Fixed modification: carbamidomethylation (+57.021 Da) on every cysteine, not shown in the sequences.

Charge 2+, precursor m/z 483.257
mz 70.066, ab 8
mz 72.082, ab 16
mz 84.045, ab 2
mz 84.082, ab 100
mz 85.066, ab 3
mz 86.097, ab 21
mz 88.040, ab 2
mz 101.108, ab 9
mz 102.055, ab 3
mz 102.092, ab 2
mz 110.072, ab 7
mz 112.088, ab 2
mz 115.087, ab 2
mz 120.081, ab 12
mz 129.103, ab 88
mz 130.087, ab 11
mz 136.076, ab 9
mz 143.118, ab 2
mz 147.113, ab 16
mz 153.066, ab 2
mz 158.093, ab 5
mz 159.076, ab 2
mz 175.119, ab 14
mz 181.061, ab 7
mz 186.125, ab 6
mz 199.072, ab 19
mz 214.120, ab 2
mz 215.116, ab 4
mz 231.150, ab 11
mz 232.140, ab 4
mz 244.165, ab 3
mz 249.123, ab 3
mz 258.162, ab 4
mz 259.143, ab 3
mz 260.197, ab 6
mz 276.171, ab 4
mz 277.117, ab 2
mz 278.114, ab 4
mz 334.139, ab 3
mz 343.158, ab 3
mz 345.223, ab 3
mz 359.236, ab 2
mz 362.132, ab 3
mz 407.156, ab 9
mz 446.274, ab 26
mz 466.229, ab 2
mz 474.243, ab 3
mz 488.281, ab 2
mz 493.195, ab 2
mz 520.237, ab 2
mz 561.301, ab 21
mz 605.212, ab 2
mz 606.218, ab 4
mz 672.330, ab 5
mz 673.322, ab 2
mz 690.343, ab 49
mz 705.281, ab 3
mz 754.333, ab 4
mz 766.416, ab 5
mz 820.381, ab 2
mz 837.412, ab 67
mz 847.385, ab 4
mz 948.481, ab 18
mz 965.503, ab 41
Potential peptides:
1) KFEDTIGR (99%)
Chemical formula: C42H68N12O14
Explained intensity: 58%
Bond coverage: 7 of 7
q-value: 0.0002
Organism: Sordaria macrospora
Measured neutral mass: 964.499 Da
Stretches of unproven order: none
Fragment matches: 84.045 imm(E-H2O) | 84.082 imm(K-NH3) | 86.097 imm(L/I) | 88.040 imm(D) | 101.108 a1 | 102.055 imm(E) | 112.088 imm(R-NH3) | 120.081 imm(F) | 158.093 y1-NH3 | 175.119 y1 | 215.116 y2-NH3 | 232.140 y2 | 258.162 b2-H2O | 259.143 b2-NH3 | 276.171 b2 | 345.223 y3 | 446.274 y4 | 493.195 internal FEDT | 520.237 b4 | 561.301 y5 | 672.330 y6-H2O | 673.322 y6-NH3 | 690.343 y6 | 820.381 y7-NH3 | 837.412 y7 | 965.503 precursor

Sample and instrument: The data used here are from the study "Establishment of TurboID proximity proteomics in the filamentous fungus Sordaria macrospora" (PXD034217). The material is from Sordaria macrospora. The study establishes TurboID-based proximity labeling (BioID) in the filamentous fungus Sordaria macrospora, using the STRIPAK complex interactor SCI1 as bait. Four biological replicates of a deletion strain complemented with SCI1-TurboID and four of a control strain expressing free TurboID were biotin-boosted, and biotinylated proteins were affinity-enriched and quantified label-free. Sample details: material: mycelium; medium: Sordaria Westergaard's medium with 50 nM biotin and 40 mg/L arginine; time: 4 days growth; treatment: biotin boost 10 µM, 30 min; extract: biotin affinity purification (Strep-Tactin). The peptides come from proteins digested with trypsin. MS instrument: Q Exactive HF. Processing: isotope clusters collapsed and converted to charge 1; other peaks left as measured.